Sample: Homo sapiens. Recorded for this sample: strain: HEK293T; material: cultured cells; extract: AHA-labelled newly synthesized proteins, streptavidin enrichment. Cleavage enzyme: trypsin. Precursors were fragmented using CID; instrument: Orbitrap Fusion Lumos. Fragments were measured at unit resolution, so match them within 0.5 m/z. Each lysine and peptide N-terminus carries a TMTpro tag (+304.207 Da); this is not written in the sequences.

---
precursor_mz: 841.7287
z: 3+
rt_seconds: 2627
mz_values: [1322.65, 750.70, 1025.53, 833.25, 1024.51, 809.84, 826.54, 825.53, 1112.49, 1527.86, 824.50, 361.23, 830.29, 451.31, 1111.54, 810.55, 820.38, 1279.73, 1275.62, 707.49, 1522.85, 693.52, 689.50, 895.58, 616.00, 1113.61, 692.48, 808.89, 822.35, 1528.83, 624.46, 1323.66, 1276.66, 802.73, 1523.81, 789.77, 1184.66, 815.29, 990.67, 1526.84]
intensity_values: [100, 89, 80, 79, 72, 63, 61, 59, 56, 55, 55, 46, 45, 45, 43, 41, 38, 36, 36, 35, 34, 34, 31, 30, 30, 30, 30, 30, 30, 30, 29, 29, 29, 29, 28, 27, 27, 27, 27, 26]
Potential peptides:
1. YELDTWYHSPYPEEYAR (90%)
Mods: only the fixed ones | Explained intensity: 27% | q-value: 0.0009
Identified fragments:
mz,ion
750.70,b9^2
1024.51,y8
825.53,b4
1112.49,b6
1111.54,y9
1275.62,b7
1113.61,b6+i
692.48,b3-18
1276.66,b7+i
789.77,b10-18^2